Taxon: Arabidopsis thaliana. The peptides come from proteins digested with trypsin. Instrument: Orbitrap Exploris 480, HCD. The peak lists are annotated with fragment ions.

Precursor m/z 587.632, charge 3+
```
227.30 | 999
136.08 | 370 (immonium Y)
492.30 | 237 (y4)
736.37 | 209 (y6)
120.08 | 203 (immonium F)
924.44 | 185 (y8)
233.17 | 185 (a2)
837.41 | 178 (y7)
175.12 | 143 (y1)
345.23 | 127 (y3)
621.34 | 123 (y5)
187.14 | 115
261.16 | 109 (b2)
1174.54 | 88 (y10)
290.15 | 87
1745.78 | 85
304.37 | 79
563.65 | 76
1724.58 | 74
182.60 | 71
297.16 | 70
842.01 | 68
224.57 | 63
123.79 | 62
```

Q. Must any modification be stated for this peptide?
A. The answer is no.

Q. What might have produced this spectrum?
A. IFVGGISYSTDEFGLR 99%